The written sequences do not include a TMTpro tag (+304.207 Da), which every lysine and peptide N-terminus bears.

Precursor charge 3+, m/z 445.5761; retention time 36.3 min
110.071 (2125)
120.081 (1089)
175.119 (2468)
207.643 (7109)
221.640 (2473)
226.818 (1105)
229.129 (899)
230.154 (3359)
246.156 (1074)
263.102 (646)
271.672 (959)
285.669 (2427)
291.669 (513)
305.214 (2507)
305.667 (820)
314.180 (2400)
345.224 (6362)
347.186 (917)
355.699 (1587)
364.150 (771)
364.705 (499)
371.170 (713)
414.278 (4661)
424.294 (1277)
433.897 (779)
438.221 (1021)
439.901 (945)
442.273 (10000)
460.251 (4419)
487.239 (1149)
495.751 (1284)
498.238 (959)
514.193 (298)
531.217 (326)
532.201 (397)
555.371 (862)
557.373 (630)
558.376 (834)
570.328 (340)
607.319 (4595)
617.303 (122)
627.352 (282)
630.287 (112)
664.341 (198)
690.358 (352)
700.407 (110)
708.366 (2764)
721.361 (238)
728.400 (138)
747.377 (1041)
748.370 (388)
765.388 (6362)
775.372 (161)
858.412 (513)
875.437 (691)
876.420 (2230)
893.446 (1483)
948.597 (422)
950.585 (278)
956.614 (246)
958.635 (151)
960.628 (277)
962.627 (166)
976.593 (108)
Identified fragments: 175.12 -> y1 +R, 246.16 -> y2 +A, 345.22 -> y3 +V, 460.25 -> y4 +D, 607.32 -> y5 +F, 708.37 -> y6 +T, 765.39 -> y7 +G, 893.45 -> y8 +Q, 442.27 -> b1 +H, 221.64 -> b1++, 570.33 -> b2 +Q, 285.67 -> b2++, 627.35 -> b3 +G, 314.18 -> b3++, 728.40 -> b4 +T, 364.71 -> b4++, 495.75 -> b6++ +FD, 229.13 -> y2-NH3, 690.36 -> y6-H2O, 747.38 -> y7-H2O, 875.44 -> y8-H2O, 876.42 -> y8-NH3, 438.22 -> y8-H2O++, 305.67 -> b3-NH3++, 355.70 -> b4-H2O++, 487.24 -> b6-NH3++, 414.28 -> a1, 700.41 -> a4, 439.90 -> precursor-NH3+++, 263.10 -> internal-FD, 364.15 -> internal-TFD, 110.07 -> Imm-H, 120.08 -> Imm-F, 305.21 -> whole tag
First choice: HQGTFDVAR
Assignment confidence: 0.99
Next best: none close
Precursor error: +0.1 ppm; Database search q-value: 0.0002; Order not fixed by the main ion series: none

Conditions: The digestion used trypsin. Instrument of acquisition: Orbitrap Fusion Lumos.